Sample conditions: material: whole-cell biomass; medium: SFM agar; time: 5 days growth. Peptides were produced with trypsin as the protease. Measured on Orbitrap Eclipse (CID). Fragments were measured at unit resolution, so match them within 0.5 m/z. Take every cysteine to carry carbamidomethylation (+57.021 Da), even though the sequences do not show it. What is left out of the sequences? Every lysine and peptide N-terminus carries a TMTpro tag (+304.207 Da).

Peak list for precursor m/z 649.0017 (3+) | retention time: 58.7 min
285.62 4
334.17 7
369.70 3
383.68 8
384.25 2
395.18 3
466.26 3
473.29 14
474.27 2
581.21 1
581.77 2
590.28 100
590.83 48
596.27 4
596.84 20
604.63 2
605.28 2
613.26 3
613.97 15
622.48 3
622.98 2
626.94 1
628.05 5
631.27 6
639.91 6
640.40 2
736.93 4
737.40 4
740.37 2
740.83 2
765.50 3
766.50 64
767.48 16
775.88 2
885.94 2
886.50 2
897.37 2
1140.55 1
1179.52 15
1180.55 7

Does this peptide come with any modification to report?
None.

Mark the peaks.
- 395.18: y3
- 466.26: y4
- 473.29: b2
- 474.27: b2 iso1
- 590.28: y11++
- 622.48: y6
- 639.91: y12++
- 736.93: y14++
- 737.40: y7
- 740.37: b12++
- 766.50: b5
- 767.48: b5 iso1
- 775.88: b13++
- 897.37: y8
- 1179.52: y11
- 1180.55: y11 iso1

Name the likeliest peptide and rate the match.
PAPPVPGQCDGVAGYR [very strong]

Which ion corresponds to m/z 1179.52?
Peak at m/z 1179.52, assigned y11: the last 11 residues (PGQCDGVAGYR), charge 1+.

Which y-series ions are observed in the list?
y3, y4, y6, y7, y8, y11, y12 and y14.